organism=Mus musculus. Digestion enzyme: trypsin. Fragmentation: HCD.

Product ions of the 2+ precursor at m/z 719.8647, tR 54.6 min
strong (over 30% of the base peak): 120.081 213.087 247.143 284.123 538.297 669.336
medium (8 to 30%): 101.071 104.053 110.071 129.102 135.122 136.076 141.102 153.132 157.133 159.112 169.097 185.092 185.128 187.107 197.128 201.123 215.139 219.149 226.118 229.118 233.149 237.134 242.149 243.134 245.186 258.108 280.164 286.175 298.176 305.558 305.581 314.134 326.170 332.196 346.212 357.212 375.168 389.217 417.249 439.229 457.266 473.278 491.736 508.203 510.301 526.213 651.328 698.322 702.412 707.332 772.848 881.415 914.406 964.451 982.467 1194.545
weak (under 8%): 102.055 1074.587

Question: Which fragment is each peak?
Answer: y2 at 245.186, y4 at 457.266, b4 at 439.229, b5 at 538.297, b6 at 669.336, b8 at 881.415, b9 at 982.467, b9 2+ at 491.736, b11 at 1194.545, b6-H2O at 651.328, b6-H2O 2+ at 326.170, b9-H2O at 964.451, a5 at 510.301, int PDT at 314.134, int PDTPD at 526.213, immonium M at 104.053, immonium H at 110.071

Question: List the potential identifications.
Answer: TSIHVMPDTPDIL, very strong, 98%

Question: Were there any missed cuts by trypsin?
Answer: No, none.

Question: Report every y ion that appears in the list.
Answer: y2 and y4.